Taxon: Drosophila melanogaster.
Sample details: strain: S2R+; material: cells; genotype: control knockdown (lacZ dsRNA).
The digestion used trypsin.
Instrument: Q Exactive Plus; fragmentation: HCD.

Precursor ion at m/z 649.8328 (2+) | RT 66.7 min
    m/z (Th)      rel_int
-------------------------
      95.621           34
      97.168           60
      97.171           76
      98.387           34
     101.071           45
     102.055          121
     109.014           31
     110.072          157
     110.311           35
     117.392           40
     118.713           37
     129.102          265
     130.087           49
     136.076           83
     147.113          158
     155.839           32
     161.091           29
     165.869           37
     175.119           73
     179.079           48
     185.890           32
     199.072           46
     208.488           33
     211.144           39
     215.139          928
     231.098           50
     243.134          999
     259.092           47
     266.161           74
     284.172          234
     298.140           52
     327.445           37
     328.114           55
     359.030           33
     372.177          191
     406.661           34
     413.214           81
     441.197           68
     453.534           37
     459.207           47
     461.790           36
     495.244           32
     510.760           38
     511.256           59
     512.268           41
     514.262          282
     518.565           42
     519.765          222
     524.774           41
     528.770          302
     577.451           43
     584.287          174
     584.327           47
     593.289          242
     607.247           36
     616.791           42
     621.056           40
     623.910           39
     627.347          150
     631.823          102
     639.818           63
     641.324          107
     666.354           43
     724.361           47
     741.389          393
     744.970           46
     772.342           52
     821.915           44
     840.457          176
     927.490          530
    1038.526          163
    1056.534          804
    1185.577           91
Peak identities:
immonium E: 102.055
immonium H: 110.072
y1-H2O: 129.102
y1-NH3: 130.087
y1: 147.113
a2: 215.139
internal TE: 231.098
b2: 243.134
internal EE: 259.092
y2-H2O: 266.161
y2: 284.172
b3: 372.177
y3: 413.214
b4-H2O: 441.197
b4: 459.207
y4: 514.262
y9-H2O^2: 519.765
y9^2: 528.770
y10-H2O^2: 584.287
y10^2: 593.289
y5: 627.347
p-NH3^2: 641.324
y6-NH3: 724.361
y6: 741.389
y7: 840.457
y8: 927.490
y9-H2O: 1038.526
y9: 1056.534
y10: 1185.577
Proposed sequence: LEESVNLTEHK (0.99)
PTMs: none; Chemical formula: C55H91N15O21; Theoretical neutral mass: 1297.6514 Da; Error: -0.3 ppm; Intensity explained: 78%; Bonds covered: 10 of 10; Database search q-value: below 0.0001; Precursor neutral mass: 1297.651 Da; Order taken from the database: none